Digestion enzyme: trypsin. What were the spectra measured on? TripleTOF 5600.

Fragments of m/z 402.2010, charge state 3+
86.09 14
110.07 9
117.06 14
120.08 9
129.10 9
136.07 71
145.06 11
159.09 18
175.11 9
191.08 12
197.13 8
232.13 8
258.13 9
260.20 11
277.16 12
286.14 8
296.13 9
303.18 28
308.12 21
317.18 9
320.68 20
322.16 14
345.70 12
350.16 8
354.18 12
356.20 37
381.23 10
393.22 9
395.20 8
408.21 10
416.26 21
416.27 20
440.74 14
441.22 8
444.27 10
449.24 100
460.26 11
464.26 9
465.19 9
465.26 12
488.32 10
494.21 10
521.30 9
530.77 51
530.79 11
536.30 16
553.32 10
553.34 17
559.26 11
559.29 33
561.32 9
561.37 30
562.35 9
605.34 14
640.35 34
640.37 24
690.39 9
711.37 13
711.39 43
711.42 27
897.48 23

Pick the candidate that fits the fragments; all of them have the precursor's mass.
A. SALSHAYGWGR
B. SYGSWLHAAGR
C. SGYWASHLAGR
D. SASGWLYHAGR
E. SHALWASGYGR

Choice C, SGYWASHLAGR. Count of matched b and y ions: 0 for A, 4 for B, 13 for C, 1 for D and 1 for E.

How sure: very high
Fragment matches:
* 159.09 = imm. W
* 277.16 = y5²⁺
* 303.18 = y3
* 308.12 = b3
* 320.68 = y6²⁺
* 354.18 = y9³⁺
* 356.20 = y7²⁺
* 416.26 = y4
* 449.24 = y8²⁺
* 494.21 = b4
* 530.77 = y9²⁺
* 553.32 = y5
* 640.35 = y6
* 711.39 = y7
* 897.48 = y8